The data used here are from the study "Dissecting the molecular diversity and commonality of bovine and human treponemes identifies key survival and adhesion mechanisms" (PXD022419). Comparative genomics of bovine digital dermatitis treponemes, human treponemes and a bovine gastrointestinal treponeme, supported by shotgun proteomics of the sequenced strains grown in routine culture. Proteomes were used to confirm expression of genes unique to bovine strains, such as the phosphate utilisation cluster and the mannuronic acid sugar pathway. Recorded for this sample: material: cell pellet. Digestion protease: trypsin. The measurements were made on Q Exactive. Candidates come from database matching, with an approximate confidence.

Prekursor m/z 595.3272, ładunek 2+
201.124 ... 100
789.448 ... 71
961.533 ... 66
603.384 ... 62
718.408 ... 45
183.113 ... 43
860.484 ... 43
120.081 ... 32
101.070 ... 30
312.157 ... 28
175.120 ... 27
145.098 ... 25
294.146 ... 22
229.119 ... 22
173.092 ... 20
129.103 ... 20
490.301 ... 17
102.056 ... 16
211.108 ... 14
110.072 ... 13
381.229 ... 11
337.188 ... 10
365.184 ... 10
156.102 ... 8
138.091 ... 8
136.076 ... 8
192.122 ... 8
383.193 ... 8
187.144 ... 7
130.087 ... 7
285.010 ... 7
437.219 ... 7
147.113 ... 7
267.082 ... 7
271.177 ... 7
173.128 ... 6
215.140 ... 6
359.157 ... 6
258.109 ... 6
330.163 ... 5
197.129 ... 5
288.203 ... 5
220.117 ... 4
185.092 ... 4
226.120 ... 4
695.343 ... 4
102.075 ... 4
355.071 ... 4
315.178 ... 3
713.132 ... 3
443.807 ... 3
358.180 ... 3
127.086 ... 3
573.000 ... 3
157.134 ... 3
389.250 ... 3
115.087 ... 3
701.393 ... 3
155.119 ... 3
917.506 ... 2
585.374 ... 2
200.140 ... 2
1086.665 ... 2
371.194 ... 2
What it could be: {"EVTAADLTTIR": "99%"}
Modifications: none; Molecular formula: C50H88N14O19; Calculated mass: 1188.6350 Da; Backbone bonds with an ion: 9 of 10; Source protein: UDP-N-acetylmuramate--L-alanine ligase (murC, A0AA87TF50); Residues: 341-351; Residues whose order the peaks leave open: E1-V2
Ion assignments:
201.124 ... 100 a2
789.448 ... 71 y7
961.533 ... 66 y9
603.384 ... 62 y5
718.408 ... 45 y6
183.113 ... 43 unknown
860.484 ... 43 y8
120.081 ... 32 unknown
101.070 ... 30 unknown
312.157 ... 28 b3-H2O
175.120 ... 27 y1
145.098 ... 25 internal TA-CO
294.146 ... 22 unknown
229.119 ... 22 b2
173.092 ... 20 internal TA
129.103 ... 20 unknown
490.301 ... 17 y4
102.056 ... 16 a1
211.108 ... 14 b2-H2O
110.072 ... 13 unknown
381.229 ... 11 unknown
337.188 ... 10 unknown
365.184 ... 10 unknown
156.102 ... 8 unknown
138.091 ... 8 unknown
136.076 ... 8 unknown
192.122 ... 8 unknown
383.193 ... 8 b4-H2O
187.144 ... 7 internal LT-CO
130.087 ... 7 unknown
285.010 ... 7 unknown
437.219 ... 7 unknown
147.113 ... 7 unknown
267.082 ... 7 unknown
271.177 ... 7 y2-NH3
173.128 ... 6 unknown
215.140 ... 6 internal LT
359.157 ... 6 internal TAAD
258.109 ... 6 internal AAD
330.163 ... 5 b3
197.129 ... 5 internal LT-H2O
288.203 ... 5 y2
220.117 ... 4 unknown
185.092 ... 4 unknown
226.120 ... 4 unknown
695.343 ... 4 unknown
102.075 ... 4 unknown
355.071 ... 4 unknown
315.178 ... 3 unknown
713.132 ... 3 unknown
443.807 ... 3 unknown
358.180 ... 3 unknown
127.086 ... 3 unknown
573.000 ... 3 unknown
157.134 ... 3 unknown
389.250 ... 3 y3
115.087 ... 3 unknown
701.393 ... 3 unknown
155.119 ... 3 unknown
917.506 ... 2 unknown
585.374 ... 2 y5-H2O
200.140 ... 2 unknown
1086.665 ... 2 unknown
371.194 ... 2 internal AADL